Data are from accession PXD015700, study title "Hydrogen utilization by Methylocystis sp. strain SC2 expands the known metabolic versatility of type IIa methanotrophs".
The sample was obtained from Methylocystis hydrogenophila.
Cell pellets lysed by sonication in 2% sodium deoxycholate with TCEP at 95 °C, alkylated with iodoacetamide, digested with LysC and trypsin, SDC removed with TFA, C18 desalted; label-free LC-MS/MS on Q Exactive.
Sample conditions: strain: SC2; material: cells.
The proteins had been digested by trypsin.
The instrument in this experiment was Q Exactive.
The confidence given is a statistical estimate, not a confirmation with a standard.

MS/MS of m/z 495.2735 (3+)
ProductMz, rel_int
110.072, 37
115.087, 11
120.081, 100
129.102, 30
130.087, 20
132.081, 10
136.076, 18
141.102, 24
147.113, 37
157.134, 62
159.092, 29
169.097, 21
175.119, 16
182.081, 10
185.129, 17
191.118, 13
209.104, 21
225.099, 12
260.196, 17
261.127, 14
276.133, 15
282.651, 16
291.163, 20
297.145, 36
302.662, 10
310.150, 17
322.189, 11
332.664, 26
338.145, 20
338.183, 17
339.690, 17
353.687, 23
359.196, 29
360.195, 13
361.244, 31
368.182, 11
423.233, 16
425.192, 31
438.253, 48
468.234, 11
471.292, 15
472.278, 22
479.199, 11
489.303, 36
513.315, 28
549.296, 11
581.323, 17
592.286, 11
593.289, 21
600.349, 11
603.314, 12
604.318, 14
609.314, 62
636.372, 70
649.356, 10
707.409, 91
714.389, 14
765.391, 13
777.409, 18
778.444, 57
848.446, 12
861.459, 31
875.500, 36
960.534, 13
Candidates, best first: {"WTHALPAAFQTLK": "99%"}
PTMs: none; Chemical formula: C71H106N18O17; Precursor mass error: +0.2 ppm; Explained intensity: 66%; Bond coverage: 9 of 12; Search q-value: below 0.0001
Peak identities: imm(H) (110.07), imm(F) (120.08), y1-H2O (129.10), y1-NH3 (130.09), internal PA-CO (141.10), y1 (147.11), internal AL-CO (157.13), imm(W) (159.09), internal PA (169.10), internal AL (185.13), internal HA (209.10), y2 (260.20), internal FQ (276.13), internal THA (310.15), internal HAL (322.19), b6^2 (353.69), y3 (361.24), internal THAL (423.23), b3 (425.19), y8^2 (438.25), y4-H2O (471.29), y4-NH3 (472.28), y4 (489.30), a5 (581.32), b5 (609.31), y5 (636.37), y6 (707.41), b7 (777.41), y7 (778.44), b8 (848.45), y8 (875.50)